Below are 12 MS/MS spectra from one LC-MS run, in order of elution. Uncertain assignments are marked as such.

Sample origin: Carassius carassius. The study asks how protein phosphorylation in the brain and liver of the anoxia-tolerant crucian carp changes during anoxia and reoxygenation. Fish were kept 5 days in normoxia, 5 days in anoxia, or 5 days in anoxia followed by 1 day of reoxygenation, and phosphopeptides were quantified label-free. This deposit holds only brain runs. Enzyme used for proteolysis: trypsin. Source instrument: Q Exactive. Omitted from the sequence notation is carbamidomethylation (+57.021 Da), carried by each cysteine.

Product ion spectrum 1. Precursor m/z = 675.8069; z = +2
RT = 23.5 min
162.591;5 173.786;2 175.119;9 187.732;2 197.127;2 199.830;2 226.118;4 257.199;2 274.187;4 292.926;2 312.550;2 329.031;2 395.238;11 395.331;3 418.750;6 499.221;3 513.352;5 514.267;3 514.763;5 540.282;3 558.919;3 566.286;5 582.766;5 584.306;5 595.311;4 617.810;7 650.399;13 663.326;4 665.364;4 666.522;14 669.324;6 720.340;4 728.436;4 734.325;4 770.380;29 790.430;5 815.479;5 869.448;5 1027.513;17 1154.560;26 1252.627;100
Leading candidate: GS[Phospho]VGTVTEHEVR - secure, 99%
Formula: C52H88N17O23P
Precursor neutral mass: 1349.599 Da
What each peak is: 175.12 -> y1, 226.12 -> b3-H3PO4, 274.19 -> y2, 514.27 -> y9++, 540.28 -> y4, 584.31 -> b7-H3PO4, 669.32 -> y5, 770.38 -> y6, 869.45 -> y7, 1027.51 -> y9

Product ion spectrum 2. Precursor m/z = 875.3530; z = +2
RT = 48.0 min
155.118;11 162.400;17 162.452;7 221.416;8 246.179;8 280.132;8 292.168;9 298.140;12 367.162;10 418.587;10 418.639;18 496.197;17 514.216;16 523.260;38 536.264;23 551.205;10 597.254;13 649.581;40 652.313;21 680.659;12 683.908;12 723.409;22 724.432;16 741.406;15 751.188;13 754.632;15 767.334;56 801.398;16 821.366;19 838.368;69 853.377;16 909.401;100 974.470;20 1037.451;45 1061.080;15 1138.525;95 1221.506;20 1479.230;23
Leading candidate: S[Phospho]IDSETQAADEGYQR - probable, 85% / SIDS[Phospho]ETQAADEGYQR - outside chance, 10%
The peaks do not settle the modification site.
Formula: C67H105N20O33P
Precursor neutral mass: 1748.691 Da
What each peak is (first sequence): 298.14 -> b3-H3PO4, 514.22 -> b5-H3PO4, 523.26 -> y4, 652.31 -> y5, 767.33 -> y6, 838.37 -> y7, 909.40 -> y8, 1037.45 -> y9, 1138.53 -> y10

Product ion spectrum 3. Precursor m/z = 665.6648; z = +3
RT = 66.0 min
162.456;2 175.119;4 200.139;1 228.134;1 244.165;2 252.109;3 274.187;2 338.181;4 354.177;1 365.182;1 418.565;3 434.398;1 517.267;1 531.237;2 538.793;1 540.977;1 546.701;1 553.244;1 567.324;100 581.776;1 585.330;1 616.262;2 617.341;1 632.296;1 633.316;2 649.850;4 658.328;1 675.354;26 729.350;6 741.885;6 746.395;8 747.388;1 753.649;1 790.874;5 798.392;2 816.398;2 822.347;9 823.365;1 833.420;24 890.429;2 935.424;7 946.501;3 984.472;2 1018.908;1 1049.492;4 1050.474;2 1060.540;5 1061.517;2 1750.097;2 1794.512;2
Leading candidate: NHLGNNDGLNLSAPQQFR - probable, 90%
Formula: C84H131N29O28
Precursor neutral mass: 1993.973 Da
What each peak is: 175.12 -> y1, 252.11 -> b2, 338.18 -> y5++, 354.18 -> internal PQQ, 365.18 -> y6-NH3++, 581.78 -> b11++, 632.30 -> b6-H2O, 658.33 -> y5-NH3, 675.35 -> y5, 746.40 -> y6, 816.40 -> y7-NH3, 822.35 -> b8, 833.42 -> y7, 935.42 -> b9, 946.50 -> y8, 1049.49 -> b10, 1060.54 -> y9

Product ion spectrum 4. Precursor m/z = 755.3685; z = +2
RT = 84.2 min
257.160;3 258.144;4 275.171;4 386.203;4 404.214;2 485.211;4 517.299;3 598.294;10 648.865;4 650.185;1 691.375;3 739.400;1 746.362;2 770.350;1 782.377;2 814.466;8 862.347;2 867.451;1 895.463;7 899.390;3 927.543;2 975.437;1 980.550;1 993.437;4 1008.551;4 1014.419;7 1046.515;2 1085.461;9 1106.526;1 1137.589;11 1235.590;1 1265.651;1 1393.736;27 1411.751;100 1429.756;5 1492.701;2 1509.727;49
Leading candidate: DRGSS[Phospho]LPSILEQK - probable, 85% / DRGS[Phospho]SLPSILEQK - outside chance, 15%
The peaks do not settle the modification site.
Formula: C60H105N18O25P
Precursor neutral mass: 1508.722 Da
What each peak is (first sequence): 257.16 -> y2-H2O, 258.14 -> y2-NH3, 275.17 -> y2, 386.20 -> y3-H2O, 404.21 -> y3, 485.21 -> b5-H3PO4, 517.30 -> y4, 598.29 -> b6-H3PO4, 648.87 -> y12-H3PO4++, 746.36 -> parent-H2O++, 782.38 -> b8-H3PO4, 814.47 -> y7, 862.35 -> b8-H2O, 895.46 -> b9-H3PO4, 927.54 -> y8, 975.44 -> b9-H2O, 993.44 -> b9, 1008.55 -> b10-H3PO4, 1106.53 -> b10, 1137.59 -> b11-H3PO4, 1265.65 -> b12-H3PO4, 1509.73 -> parent

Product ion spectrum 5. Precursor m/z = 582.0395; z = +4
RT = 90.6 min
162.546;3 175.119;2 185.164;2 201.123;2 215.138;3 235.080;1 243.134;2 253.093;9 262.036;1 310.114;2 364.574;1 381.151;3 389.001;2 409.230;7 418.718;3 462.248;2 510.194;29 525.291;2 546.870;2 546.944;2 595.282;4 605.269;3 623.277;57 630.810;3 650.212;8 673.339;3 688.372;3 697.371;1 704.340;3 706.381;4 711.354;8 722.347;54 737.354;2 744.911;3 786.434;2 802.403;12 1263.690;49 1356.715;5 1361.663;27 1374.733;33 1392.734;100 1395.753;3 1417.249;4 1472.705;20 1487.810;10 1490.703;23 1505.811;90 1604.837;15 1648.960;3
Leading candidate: DHGAEIVIETLRLS[Phospho]GGTSPHR - favoured, 80% / DHGAEIVIETLRLSGGTS[Phospho]PHR - outside chance, 15%
The peaks do not settle the modification site.
Precursor neutral mass: 2324.129 Da
What each peak is (first sequence): 175.12 -> y1, 215.14 -> internal TL, 235.08 -> b2-H2O, 243.13 -> internal EI, 253.09 -> b2, 310.11 -> b3, 381.15 -> b4, 409.23 -> y3, 510.19 -> b5, 595.28 -> a6, 605.27 -> b6-H2O, 623.28 -> b6, 630.81 -> y11++, 704.34 -> b7-H2O, 711.35 -> y7, 722.35 -> b7, 802.40 -> y14++, 1263.69 -> y12-H3PO4, 1361.66 -> y12, 1392.73 -> y13-H3PO4, 1472.71 -> y13-H2O, 1490.70 -> y13, 1505.81 -> y14-H3PO4

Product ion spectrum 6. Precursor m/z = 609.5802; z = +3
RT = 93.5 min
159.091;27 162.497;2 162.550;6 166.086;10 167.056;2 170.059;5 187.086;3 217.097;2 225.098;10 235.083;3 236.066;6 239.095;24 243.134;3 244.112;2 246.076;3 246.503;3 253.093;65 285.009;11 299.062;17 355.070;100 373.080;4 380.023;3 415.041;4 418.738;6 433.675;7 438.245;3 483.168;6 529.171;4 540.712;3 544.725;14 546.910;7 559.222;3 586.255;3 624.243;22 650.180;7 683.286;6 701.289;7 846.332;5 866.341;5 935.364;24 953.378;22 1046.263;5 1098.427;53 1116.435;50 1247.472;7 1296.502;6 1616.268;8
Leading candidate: DHPESYHSYMWNNF - secure, 99%
Formula: C83H103N21O25S
Precursor neutral mass: 1825.719 Da
What each peak is: 159.09 -> immonium W, 166.09 -> y1, 225.10 -> a2, 235.08 -> b2-H2O, 253.09 -> b2, 433.68 -> b7++, 540.71 -> y8-H2O++, 624.24 -> b10++, 701.29 -> internal PESYHS, 866.34 -> b7, 935.36 -> b8-H2O, 953.38 -> b8, 1116.44 -> b9, 1247.47 -> b10

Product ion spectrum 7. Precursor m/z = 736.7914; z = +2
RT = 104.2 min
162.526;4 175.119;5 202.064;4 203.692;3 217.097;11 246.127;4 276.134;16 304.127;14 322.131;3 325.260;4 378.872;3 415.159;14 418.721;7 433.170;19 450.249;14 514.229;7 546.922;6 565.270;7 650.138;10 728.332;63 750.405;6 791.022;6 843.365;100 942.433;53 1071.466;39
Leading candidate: S[Phospho]SFDLDYDFQR - favoured, 65% / SS[Phospho]FDLDYDFQR - outside chance, 35%
The peaks do not settle the modification site.
Precursor neutral mass: 1471.568 Da
What each peak is (first sequence): 175.12 -> y1, 276.13 -> internal FQ, 304.13 -> b3-H3PO4, 450.25 -> y3, 565.27 -> y4, 728.33 -> y5, 843.37 -> y6, 1071.47 -> y8

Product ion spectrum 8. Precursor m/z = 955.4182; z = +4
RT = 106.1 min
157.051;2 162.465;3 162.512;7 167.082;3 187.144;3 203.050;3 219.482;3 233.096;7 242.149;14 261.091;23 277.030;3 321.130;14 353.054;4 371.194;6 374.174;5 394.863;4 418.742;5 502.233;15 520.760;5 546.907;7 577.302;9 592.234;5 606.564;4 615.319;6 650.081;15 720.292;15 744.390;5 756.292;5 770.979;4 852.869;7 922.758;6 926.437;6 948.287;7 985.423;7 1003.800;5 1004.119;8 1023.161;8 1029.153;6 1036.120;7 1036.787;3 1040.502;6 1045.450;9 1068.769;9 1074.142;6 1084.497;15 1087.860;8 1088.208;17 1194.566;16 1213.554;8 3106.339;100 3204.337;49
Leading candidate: MELQLPS[Phospho]ENYN[Deamidated]GGINSAKSPARS[Phospho]PAPLDQPCCR - uncertain, 60% / MELQLPS[Phospho]EN[Deamidated]YNGGINSAKSPARS[Phospho]PAPLDQPCCR - outside chance, 10% / MELQLPS[Phospho]ENYNGGIN[Deamidated]SAKSPARS[Phospho]PAPLDQPCCR - outside chance, 10%
Precursor neutral mass: 3817.644 Da
What each peak is (first sequence): 233.10 -> a2, 242.15 -> internal LQ, 261.09 -> b2, 371.19 -> internal ELQ, 374.17 -> b3, 502.23 -> b4, 592.23 -> y4, 615.32 -> b5, 720.29 -> y5, 852.87 -> y14++, 1045.45 -> y8, 1068.77 -> y28+++, 1213.55 -> y10, 3106.34 -> y28-H3PO4, 3204.34 -> y28

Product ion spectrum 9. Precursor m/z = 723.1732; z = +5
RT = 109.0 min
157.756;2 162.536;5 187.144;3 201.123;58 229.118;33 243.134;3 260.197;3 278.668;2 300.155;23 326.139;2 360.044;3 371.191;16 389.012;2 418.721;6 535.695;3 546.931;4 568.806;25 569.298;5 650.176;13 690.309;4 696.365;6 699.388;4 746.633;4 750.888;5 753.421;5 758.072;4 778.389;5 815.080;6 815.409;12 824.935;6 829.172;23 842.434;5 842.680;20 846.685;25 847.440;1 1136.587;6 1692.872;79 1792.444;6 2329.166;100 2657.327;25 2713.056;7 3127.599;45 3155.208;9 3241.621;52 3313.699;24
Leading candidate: DLAALEDKVNTLGGEADRLQQTHPQN[Deamidated]ASQIHLK - uncertain, 45% / DLAALEDKVNTLGGEADRLQQTHPQ[Deamidated]NASQIHLK - outside chance, 5% / DLAALEDKVNTLGGEADRLQQTHPQNASQ[Deamidated]IHLK - outside chance, 5%
The peaks do not settle the modification site.
Precursor neutral mass: 3610.830 Da
What each peak is (first sequence): 201.12 -> a2, 229.12 -> b2, 243.13 -> internal LE, 260.20 -> y2, 300.16 -> b3, 371.19 -> b4, 568.81 -> y10++, 1136.59 -> y10, 2329.17 -> y21, 2657.33 -> y24, 3241.62 -> y29

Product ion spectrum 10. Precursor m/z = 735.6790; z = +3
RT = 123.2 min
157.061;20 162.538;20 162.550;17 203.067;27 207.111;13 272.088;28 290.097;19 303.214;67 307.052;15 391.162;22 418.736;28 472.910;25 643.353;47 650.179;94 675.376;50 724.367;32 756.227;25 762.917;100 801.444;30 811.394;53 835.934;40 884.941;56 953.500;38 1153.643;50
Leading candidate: SDSFFSSPVSLIQS[Phospho]PQDKR - secure, 99%
Formula: C93H146N25O35P
Precursor neutral mass: 2204.015 Da
What each peak is: 203.07 -> b2, 272.09 -> b3-H2O, 290.10 -> b3, 303.21 -> y2, 643.35 -> y5, 675.38 -> y12-H3PO4++, 724.37 -> y12++, 811.39 -> y14++, 835.93 -> y15-H3PO4++, 884.94 -> y15++, 953.50 -> y8-H3PO4, 1153.64 -> y10-H3PO4

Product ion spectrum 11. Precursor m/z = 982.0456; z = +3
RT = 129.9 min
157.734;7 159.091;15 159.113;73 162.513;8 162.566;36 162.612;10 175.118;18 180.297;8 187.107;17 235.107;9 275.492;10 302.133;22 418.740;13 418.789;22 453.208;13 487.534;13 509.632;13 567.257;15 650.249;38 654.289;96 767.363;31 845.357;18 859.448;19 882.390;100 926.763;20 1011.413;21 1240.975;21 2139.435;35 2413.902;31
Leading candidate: SVDFNNWKDWEDDS[Phospho]DEDLSNYDR - probable, 90%
Formula: C122H167N32O52P
Precursor neutral mass: 2943.115 Da
What each peak is: 159.09 -> immonium W, 159.11 -> a2, 175.12 -> y1, 187.11 -> b2, 302.13 -> b3, 453.21 -> y3, 567.26 -> y4, 654.29 -> y5, 767.36 -> y6, 845.36 -> b7-H2O, 882.39 -> y7

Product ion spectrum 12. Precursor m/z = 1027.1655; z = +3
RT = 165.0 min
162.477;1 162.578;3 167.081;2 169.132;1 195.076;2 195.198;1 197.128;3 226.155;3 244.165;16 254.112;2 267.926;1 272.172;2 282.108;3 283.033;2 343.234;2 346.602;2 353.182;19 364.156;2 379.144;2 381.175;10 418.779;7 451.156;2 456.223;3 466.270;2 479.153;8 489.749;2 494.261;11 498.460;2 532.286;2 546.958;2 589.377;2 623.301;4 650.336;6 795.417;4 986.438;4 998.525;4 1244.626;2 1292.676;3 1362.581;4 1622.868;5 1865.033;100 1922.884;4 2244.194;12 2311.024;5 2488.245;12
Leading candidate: DS[Phospho]PVIEDFTMPPFNPNKPVGLDFVVPK - probable, 90%
Formula: C140H212N31O43PS
Precursor neutral mass: 3078.475 Da
What each peak is: 169.13 -> internal PV-CO, 197.13 -> internal PV, 226.16 -> y2-H2O, 244.17 -> y2, 282.11 -> b3-H3PO4, 283.03 -> b2, 343.23 -> y3, 381.18 -> b4-H3PO4, 451.16 -> a4, 456.22 -> internal PPFN, 479.15 -> b4, 494.26 -> b5-H3PO4, 589.38 -> y5, 623.30 -> b6-H3PO4, 986.44 -> b9-H3PO4, 1244.63 -> y22++, 1292.68 -> y23-NH3++, 1865.03 -> y17, 2244.19 -> y20, 2488.25 -> y22